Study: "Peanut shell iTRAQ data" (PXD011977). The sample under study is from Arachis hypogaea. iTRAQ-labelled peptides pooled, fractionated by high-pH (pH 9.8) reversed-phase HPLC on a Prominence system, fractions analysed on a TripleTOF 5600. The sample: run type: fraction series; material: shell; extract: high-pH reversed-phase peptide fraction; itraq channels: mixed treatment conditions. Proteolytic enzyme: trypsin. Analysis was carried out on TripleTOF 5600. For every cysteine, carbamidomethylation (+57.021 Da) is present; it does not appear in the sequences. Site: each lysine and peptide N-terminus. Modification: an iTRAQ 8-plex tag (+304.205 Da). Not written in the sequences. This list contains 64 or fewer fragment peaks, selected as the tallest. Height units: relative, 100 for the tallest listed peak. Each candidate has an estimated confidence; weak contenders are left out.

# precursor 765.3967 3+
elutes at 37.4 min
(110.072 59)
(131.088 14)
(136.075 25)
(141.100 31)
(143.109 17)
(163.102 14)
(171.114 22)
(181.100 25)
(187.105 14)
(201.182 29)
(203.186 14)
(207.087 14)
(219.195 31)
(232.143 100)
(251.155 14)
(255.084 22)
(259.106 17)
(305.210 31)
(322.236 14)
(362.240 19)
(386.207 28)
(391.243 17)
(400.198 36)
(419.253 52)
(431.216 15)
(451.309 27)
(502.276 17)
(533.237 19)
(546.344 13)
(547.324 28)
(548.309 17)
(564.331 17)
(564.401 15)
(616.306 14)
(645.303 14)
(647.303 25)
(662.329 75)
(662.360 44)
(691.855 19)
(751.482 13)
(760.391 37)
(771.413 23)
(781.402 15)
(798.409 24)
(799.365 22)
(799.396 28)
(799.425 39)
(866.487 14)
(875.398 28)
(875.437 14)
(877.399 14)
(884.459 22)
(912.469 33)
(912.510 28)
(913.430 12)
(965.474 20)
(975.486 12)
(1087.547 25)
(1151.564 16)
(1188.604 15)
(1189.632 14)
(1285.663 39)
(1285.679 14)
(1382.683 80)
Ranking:
1. NQN[Deamidated]HLPPTLVDLNWN[Deamidated]GR: 75%
2. NQ[Deamidated]NHLPPTLVDLNWN[Deamidated]GR: 20%
Peak annotations (best match): 232.143 y(2), 533.237 y(4), 875.398 y(7), 1087.547 y(9), 1188.604 y(10), 1285.663 y(11), 1382.683 y(12), 691.855 y(12)^2, 419.253 b(1), 547.324 b(2), 662.329 b(3), 799.396 b(4), 400.198 b(4)^2, 912.469 b(5), 645.303 b(3)-NH3, 781.402 b(4)-H2O, 1189.632 b(8)-H2O, 110.072 H immonium, 305.210 cleaved tag